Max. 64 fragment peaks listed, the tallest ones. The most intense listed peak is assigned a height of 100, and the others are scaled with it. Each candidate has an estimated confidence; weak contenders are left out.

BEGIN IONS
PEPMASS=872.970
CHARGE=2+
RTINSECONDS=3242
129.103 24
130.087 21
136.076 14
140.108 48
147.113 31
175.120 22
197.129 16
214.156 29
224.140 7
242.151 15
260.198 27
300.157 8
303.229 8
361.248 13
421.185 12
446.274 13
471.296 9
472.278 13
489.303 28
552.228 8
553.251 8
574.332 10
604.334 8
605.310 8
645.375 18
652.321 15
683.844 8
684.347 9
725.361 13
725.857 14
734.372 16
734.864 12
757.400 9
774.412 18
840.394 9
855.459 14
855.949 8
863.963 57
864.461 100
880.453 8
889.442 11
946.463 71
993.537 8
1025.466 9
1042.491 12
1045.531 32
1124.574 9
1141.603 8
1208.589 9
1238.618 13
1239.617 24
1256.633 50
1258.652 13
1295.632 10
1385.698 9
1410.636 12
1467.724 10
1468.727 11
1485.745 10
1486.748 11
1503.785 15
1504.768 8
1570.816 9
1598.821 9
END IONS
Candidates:
  QLEEQLRIMDQTLK: 90%
Modifications: none; Share of listed intensity explained: 55%; Backbone bonds with an ion: 6 of 13
Assigned peaks:
- 864.461: prec-NH3^2+
- 863.963: prec-H2O^2+
- 1256.633: b10
- 147.113: y1
- 214.156: a2
- 489.303: y4
- 260.198: y2
- 1239.617: b10-NH3
- 129.103: y1-H2O
- 130.087: y1-NH3
- 734.372: b12-H2O^2+
- 242.151: b2
- 1503.785: y12
- 361.248: y3
- 1238.618: b10-H2O
- 472.278: y4-NH3
- 734.864: b12-NH3^2+
- 1486.748: y12-NH3
- 1468.727: b12-NH3
- 1485.745: b12
- 1467.724: b12-H2O
- 1598.821: b13
- 471.296: y4-H2O
- 1124.574: b9-NH3
- 684.347: b11-NH3^2+
- 1141.603: b9
- 993.537: b8-NH3
- 880.453: b7-NH3
- 604.334: y5
- 683.844: b11-H2O^2+
- 224.140: b2-H2O

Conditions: The specimen is from Homo sapiens. Sample details: strain: U2OS; material: cells (histone gel bands from total extract). The digestion used trypsin. Fragmentation: HCD; instrument: Q Exactive HF.